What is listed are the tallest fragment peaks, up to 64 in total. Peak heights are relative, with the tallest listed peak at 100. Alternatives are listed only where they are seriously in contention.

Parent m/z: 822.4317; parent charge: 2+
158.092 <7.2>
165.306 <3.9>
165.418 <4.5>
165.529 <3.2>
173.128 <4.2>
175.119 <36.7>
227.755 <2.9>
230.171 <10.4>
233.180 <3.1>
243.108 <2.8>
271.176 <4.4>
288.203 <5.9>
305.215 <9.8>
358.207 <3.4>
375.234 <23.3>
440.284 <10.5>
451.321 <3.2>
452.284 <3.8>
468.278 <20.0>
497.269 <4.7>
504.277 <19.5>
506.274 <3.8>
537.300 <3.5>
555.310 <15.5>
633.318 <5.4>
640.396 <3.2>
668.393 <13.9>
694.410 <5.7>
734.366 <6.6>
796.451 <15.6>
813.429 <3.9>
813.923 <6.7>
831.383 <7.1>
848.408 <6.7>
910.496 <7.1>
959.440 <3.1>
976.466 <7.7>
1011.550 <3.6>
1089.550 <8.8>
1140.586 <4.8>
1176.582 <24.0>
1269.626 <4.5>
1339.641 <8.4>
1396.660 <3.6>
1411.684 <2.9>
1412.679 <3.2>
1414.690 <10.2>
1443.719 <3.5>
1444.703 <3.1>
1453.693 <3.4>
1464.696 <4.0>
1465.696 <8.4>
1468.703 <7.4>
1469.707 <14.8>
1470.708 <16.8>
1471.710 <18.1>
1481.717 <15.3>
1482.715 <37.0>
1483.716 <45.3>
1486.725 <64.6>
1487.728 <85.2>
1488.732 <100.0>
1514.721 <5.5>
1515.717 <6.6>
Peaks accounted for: y1 +R 175.119; y2 +L 288.203; y3 +S 375.234; y4 +E 504.277; y5 +E 633.318; y6 +T 734.366; y7 +N 848.408; y8 +Q 976.466; y9 +L 1089.550; y10 +S 1176.582; b1 +(+304.21)-Y 468.278; b2 +S 555.310; b3 +L 668.393; b4 +Q 796.451; b5 +N 910.496; b6 +T 1011.550; b7 +E 1140.586; b8 +E 1269.626; y1-NH3 158.092; y2-NH3 271.176; y3-NH3 358.207; y7-NH3 831.383; y8-NH3 959.440; b2-H2O 537.300; b9-NH3 1339.641; a1 440.284; a3 640.396; precursor-H2O(2+) 813.429; precursor-NH3(2+) 813.923; cleaved tag 305.215
Match: (+304.21)-YSLQNTEESLR
Confidence in the match: 99%
Modifications: a TMTpro tag on the N-terminus; Molecular formula: C64[13C]7H115N17[15N]2O25; Precursor error: +0.1 ppm; Backbone bonds with an ion: 10 of 10; Source protein: Centromere protein M (CENPM, Q9NSP4); Observed mass: 1642.849 Da

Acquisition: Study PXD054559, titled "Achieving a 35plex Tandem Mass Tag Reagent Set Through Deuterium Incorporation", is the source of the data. Organism: Homo sapiens. Protein cleavage by trypsin. MS2 fragmentation method: HCD.